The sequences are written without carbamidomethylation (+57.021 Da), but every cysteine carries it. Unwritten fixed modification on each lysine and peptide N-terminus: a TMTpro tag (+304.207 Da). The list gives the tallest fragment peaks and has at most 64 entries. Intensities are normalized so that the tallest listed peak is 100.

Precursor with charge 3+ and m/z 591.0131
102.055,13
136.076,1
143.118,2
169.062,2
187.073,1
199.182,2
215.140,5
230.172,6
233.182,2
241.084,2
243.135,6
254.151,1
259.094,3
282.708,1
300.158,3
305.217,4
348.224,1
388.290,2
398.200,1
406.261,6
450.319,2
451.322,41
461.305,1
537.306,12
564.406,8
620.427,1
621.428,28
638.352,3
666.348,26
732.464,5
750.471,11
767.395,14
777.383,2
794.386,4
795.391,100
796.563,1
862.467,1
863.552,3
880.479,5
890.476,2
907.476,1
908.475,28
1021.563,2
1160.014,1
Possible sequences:
  TMEEILEGLK [99%]
Modified residues: only the fixed ones; Elemental formula: C66[13C]14H137N13[15N]4O24S; Mass error: +4.5 ppm; Matched intensity: 91%; From protein: Serine protease inhibitor A3K (Serpina3k, P07759); Measured neutral mass: 1770.017 Da; Order taken from the database: none
Identified fragments:
y1+: 451.322
y2+: 564.406
y2++: 282.708
y3+: 621.428
y4+: 750.471
y5+: 863.552
b1+: 406.261
b2+: 537.306
b3+: 666.348
b4+: 795.391
b5+: 908.475
b6+: 1021.563
y4-H2O+: 732.464
b4-H2O+: 777.383
a3+: 638.352
a4+: 767.395
a5+: 880.479
EG-H2O internal: 169.062
EG internal: 187.073
EI-CO internal: 215.140
EE-H2O internal: 241.084
EI internal: 243.135
EE internal: 259.094
LEG internal: 300.158
Imm-E: 102.055
intact tag: 305.217

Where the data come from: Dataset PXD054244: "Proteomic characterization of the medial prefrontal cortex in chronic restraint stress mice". The sample is from Mus musculus. Conditions of this sample: material: medial prefrontal cortex. Digest: trypsin. Spectra were acquired on Orbitrap Fusion Lumos.